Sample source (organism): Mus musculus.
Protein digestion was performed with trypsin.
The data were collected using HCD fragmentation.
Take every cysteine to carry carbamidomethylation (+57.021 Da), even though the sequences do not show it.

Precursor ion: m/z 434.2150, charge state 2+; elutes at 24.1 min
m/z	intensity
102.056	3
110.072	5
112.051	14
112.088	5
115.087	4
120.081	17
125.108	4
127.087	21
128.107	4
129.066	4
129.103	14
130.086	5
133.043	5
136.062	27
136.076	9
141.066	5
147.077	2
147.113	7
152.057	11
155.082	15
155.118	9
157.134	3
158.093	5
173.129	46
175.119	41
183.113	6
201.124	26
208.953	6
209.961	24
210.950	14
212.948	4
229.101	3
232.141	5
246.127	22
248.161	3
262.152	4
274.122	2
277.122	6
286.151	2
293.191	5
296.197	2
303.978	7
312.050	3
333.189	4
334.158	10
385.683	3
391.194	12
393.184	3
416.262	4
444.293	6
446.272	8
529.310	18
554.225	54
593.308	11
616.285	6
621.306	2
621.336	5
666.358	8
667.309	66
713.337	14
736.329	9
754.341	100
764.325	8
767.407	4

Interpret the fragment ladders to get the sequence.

For precursor m/z 434.2150 and charge 2+: neutral mass 866.415 Da.

y ions read from the C-terminal end; the starting point is water plus a proton (19.018):
y1 175.119: +156.101 = R
y3 391.194: +216.075 = possibly D + T, or E + S
y4 554.225: +163.031 = M(+31.99)
y5 667.309: +113.084 = L/I
y6 754.341: +87.032 = S
End of the y ladder to MH+: 113.08 = L/I

These singly charged ions give only part of the sequence: LSLM[Dioxidation](216.075 Da)R. L = Leu or Ile.

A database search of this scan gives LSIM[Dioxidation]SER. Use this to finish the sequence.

216.075 = SE (calculated 216.075)
Peptide mass: 866.417 Da (calculated).

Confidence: high, 90%
Peak annotations: imm(E) 102.056, imm(R-NH3) 112.088, y_1-NH3 158.093, a_2 173.129, y_1 175.119, b_2-H2O 183.113, b_2 201.124, internal-IM[Dioxidation] 277.122, y_2-H2O 286.151, b_3-H2O 296.197, y_5(2+) 334.158, y_3 391.194, y_4 554.225, y_5 667.309, y_6-H2O 736.329, y_6 754.341